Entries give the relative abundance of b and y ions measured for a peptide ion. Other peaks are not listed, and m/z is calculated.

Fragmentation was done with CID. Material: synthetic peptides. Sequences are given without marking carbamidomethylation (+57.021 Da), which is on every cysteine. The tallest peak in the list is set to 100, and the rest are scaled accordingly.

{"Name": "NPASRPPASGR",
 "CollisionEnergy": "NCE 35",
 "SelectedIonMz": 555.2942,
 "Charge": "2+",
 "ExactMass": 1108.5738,
 "m_z": [584.315,526.273,498.273,935.469,414.228,449.746,390.210,468.238,487.262,370.172,370.712,212.103,283.140,244.135,175.119,292.661,827.448,791.416,878.448,396.212,319.172,740.416,623.326,439.728,898.485,312.167,232.140,720.379,995.538],
 "y": [100,54,28,16,12,12,11,11,8,7,7,7,5,5,4,4,3,3,3,3,3,2,2,2,2,1,1,1,1],
 "assignment": ["y6","b5","y10(2+)","b10","y8(2+)","y9(2+)","y4","b10(2+)","y5","b4","y7(2+)","b2","b3","y5(2+)","y1","y6(2+)","y8","b8","b9","b8(2+)","y3","y7","b6","b9(2+)","y9","b6(2+)","y2","b7","y10"]}

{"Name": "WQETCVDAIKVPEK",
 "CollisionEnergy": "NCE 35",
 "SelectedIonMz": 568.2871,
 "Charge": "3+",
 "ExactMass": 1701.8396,
 "m_z": [694.858,630.337,758.887,315.145,392.750,579.813,373.208,472.277,600.372,778.874,444.188,713.456,187.108,450.263,899.520,705.266,357.231,714.353,919.361,300.689,545.235,784.493,990.399,665.827,998.588,616.292,276.155,1103.483,804.334,1330.646,1231.578,1427.699],
 "y": [100,19,14,12,6,5,5,4,4,3,3,2,2,2,2,1,1,1,1,1,1,1,1,1,1,1,1,1,1,1,1,1],
 "assignment": ["y12(2+)","y11(2+)","y13(2+)","b2","y7(2+)","y10(2+)","y3","y4","y5","b13(2+)","b3","y6","y3(2+)","y8(2+)","y8","b5","y6(2+)","b12(2+)","b7","y5(2+)","b4","y7","b8","b11(2+)","y9","b10(2+)","y2","b9","b6","b11","b10","b12"]}

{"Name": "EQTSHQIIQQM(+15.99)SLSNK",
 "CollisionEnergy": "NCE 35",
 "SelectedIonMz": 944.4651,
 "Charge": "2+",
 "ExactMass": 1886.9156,
 "m_z": [1064.541,824.390,1305.683,1065.532,1177.625,815.914,711.306,823.398,548.304,871.412,695.339,1193.591,721.875,937.474,1540.742,583.247,1340.626,348.188,951.456,765.391,1442.742,461.272,1529.774,1627.774,1630.822,1427.658,597.299,770.875,653.345,469.241,446.188,714.333,670.817,476.232,359.156,532.774,533.270,1741.817,589.316],
 "y": [100,79,76,60,60,45,38,38,35,32,30,30,30,28,26,23,23,22,20,18,17,12,10,8,8,7,6,5,4,3,3,2,2,2,1,1,1,1,1],
 "assignment": ["y9","b7","y11","b9","y10","y14(2+)","b6","y7","y5","b15(2+)","y6","b10","y12(2+)","b8","b13","b5","b11","y3","y8","y13(2+)","y12","y4","y13","b14","y14","b12","b10(2+)","b13(2+)","y11(2+)","b8(2+)","b4","b12(2+)","b11(2+)","y8(2+)","b3","y9(2+)","b9(2+)","b15","y10(2+)"]}

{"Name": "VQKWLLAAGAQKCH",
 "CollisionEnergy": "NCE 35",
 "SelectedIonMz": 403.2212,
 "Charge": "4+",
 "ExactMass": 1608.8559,
 "m_z": [478.243,421.701,461.584,504.270,386.182,319.164,156.077,455.779,328.200,384.742,350.663,534.785,655.393,228.134,627.824,484.290,542.309,839.514,444.202,191.425,700.320,572.261,271.658,356.859,281.469,420.261,316.107,356.229,418.885,322.153,771.357,768.477,643.298,222.605,286.634,842.394,691.872,910.551,215.104,647.885,967.572,755.901,955.478,1068.562],
 "y": [100,100,82,39,33,22,15,14,14,12,12,11,10,10,8,6,4,4,4,3,2,2,2,2,2,2,2,2,2,1,1,1,1,1,1,1,1,1,1,1,1,1,1,1],
 "assignment": ["y9(2+)","y8(2+)","y12(3+)","y13(3+)","y7(2+)","y9(3+)","y1","b8(2+)","b5(2+)","b6(2+)","y6(2+)","y10(2+)","b5","b2","y11(2+)","b9(2+)","b4","b7","y3","y4(3+)","y6","y4","b4(2+)","y10(3+)","y8(3+)","b7(2+)","y2","b3","y11(3+)","y5(2+)","y7","b6","y5","y3(2+)","y4(2+)","y8","y12(2+)","b8","y5(3+)","b12(2+)","b9","y13(2+)","y9","y10"]}

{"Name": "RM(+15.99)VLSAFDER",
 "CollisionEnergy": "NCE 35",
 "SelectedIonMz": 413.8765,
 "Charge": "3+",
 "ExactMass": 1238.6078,
 "m_z": [566.257,283.632,304.144,304.162,403.212,724.326,674.365,319.151,258.652,337.686,516.296,362.667,302.168,419.188,419.209,637.294,603.328,468.734,468.743,175.119,542.261,533.255,210.098,202.110,821.434,837.410],
 "y": [100,80,50,50,48,44,43,39,38,38,36,36,31,30,30,23,22,15,15,8,4,3,2,2,1,1],
 "assignment": ["y4","y4(2+)","b2","y2","b3","y6","b6","y5(2+)","b4(2+)","b6(2+)","b4","y6(2+)","b5(2+)","y3","y7(2+)","y5","b5","b8(2+)","y8(2+)","y1","y9(2+)","b9(2+)","y3(2+)","b3(2+)","b7","y7"]}

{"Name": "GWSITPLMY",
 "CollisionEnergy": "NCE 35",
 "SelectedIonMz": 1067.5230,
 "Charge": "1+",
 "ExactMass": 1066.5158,
 "m_z": [523.258,886.449,624.306,737.390,755.409,824.422,313.122,545.272,426.206,642.325,1010.502,444.224,331.140],
 "y": [100,57,27,18,14,8,5,4,2,2,1,1,1],
 "assignment": ["y4","b8","y5","y6","b7","y7","y2","b5","y3","b6","y8","b4","b3"]}

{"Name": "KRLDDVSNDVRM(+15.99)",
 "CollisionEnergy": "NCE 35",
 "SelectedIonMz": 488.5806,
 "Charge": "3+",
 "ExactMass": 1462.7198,
 "m_z": [650.293,421.223,737.325,536.250,628.341,727.410,513.314,836.393,814.442,668.320,268.628,951.420,928.485,1043.512,590.269,322.154,199.647,314.674,1142.580,533.727,161.581,1066.447,1179.531],
 "y": [100,87,64,60,36,33,30,8,7,6,6,2,1,1,1,1,1,1,1,1,1,1,1],
 "assignment": ["y5","y3","y6","y4","b5","b6","b4","y7","b7","y11(2+)","y4(2+)","y8","b8","b9","y10(2+)","y2","b3(2+)","b5(2+)","b10","y9(2+)","y2(2+)","y9","y10"]}

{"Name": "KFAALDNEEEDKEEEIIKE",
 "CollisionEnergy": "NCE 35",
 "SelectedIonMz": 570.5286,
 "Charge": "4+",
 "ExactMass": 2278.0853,
 "m_z": [631.312,631.366,631.780,889.392,889.441,889.451,695.828,695.833,760.349,760.354,760.399,760.409,445.224,445.229,711.351,389.239,502.324,1002.468,1002.476,545.253,593.264,531.329,509.746,824.870,717.671,550.249,646.356,418.245,464.221,464.224,817.376,507.235,507.239,276.155,276.171,583.595,945.934,380.703,380.708,630.958,251.665,347.208,874.889,323.682,316.187,621.290,644.969,421.210,195.123,266.168,1018.484,378.196,1017.546,931.431,574.267,1262.554,1066.523,1132.573,174.108],
 "y": [100,100,100,62,62,62,60,60,45,45,45,45,38,38,35,34,32,31,31,31,26,25,21,20,19,18,15,13,13,13,13,12,12,11,11,9,8,8,8,6,6,5,4,4,3,3,3,2,1,1,1,1,1,1,1,1,1,1,1],
 "assignment": ["y10(2+)","y5","b11(2+)","b15(2+)","b8","y7","b12(2+)","y11(2+)","b13(2+)","y12(2+)","b7","y6","b8(2+)","y7(2+)","b18(3+)","y3","y4","y17(2+)","b17(2+)","y13(3+)","b15(3+)","b5","b9(2+)","b14(2+)","y18(3+)","b14(3+)","b6","b4","b12(3+)","y11(3+)","y13(2+)","b13(3+)","y12(3+)","y2","b2","y14(3+)","b16(2+)","b7(2+)","y6(2+)","b16(3+)","y4(2+)","b3","y14(2+)","b6(2+)","y5(2+)","y15(3+)","y16(3+)","y10(3+)","y3(2+)","b5(2+)","b9","y9(3+)","y8","y15(2+)","b10(2+)","b11","b18(2+)","y9","b3(2+)"]}

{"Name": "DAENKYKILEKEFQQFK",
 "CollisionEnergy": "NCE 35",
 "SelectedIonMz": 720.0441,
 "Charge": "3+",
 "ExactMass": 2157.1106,
 "m_z": [826.409,800.940,922.009,697.367,666.862,954.504,655.361,864.988,986.531,932.976,1083.547,868.946,598.819,1006.510,962.494,1204.621,477.756,849.410,1196.631,804.917,1075.578,294.181,550.298,542.277,602.814,422.240,481.751,731.383,538.293,316.114,1309.715,558.252,430.157,1437.810,425.209,1332.716,721.315,275.653,1600.873,349.187,1022.049,361.161,1461.758,1608.827,279.630],
 "y": [100,79,67,58,45,45,42,40,34,34,33,22,22,21,17,16,16,16,15,14,13,11,11,10,9,8,8,8,6,6,6,5,5,2,1,1,1,1,1,1,1,1,1,1,1],
 "assignment": ["y6","y12(2+)","y14(2+)","y5","b11(2+)","y7","y10(2+)","y13(2+)","y15(2+)","b15(2+)","y8","b14(2+)","y9(2+)","b16(2+)","b8","b10","y7(2+)","b7","y9","b13(2+)","b9","y2","y4","y8(2+)","b10(2+)","y3","b8(2+)","b12(2+)","b9(2+)","b3","y10","b5","b4","y11","b7(2+)","b11","b6","y4(2+)","y12","y5(2+)","y16(2+)","b6(2+)","b12","b13","b5(2+)"]}

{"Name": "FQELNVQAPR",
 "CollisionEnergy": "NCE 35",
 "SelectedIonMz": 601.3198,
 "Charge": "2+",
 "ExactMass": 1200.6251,
 "m_z": [926.505,471.267,684.379,343.209,797.463,276.134,272.172,570.336,405.177,859.431,731.372,518.261,930.468,632.304,527.786,175.119,1027.521,463.756,1054.564,399.235,285.672],
 "y": [100,47,46,44,42,35,25,22,21,20,19,18,16,6,4,2,1,1,1,1,1],
 "assignment": ["y8","y4","y6","y3","y7","b2","y2","y5","b3","b7","b6","b4","b8","b5","y9(2+)","y1","b9","y8(2+)","y9","y7(2+)","y5(2+)"]}